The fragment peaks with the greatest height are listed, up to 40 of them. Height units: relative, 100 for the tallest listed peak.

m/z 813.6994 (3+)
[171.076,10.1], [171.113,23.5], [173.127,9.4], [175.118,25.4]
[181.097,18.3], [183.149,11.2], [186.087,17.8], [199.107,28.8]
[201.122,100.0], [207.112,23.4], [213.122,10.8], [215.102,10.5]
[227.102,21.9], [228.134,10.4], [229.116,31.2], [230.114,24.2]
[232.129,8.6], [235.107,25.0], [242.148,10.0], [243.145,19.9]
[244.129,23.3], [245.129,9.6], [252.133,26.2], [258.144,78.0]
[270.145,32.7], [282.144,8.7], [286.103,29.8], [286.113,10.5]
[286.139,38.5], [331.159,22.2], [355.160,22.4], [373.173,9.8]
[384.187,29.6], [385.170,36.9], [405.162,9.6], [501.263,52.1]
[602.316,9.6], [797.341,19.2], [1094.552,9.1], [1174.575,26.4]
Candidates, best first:
* (+57.02)-DISFNYTSTDTSDFSVTPTANV, doubtful, 30%
* D(+57.02)ISFNYTSTDTSDFSVTPTANV, doubtful, 5%
Positional isomers that this scan does not fully resolve.
Measured neutral mass: 2438.076 Da
Peaks accounted for (best match): 215.102 = y2-NH3; 232.129 = y2; 252.133 = internal PTA-H2O; 258.144 = a2; 270.145 = internal PTA; 286.139 = b2; 355.160 = b3-H2O; 373.173 = b3; 384.187 = internal PTAN; 405.162 = internal TSTD; 501.263 = y5; 602.316 = y6; 797.341 = b6

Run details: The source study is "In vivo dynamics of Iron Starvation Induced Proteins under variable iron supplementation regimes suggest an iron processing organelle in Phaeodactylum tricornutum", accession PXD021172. organism=Phaeodactylum tricornutum. The sample: material: cells. Enzymatic digestion was performed using trypsin. Instrument used: Q Exactive Plus.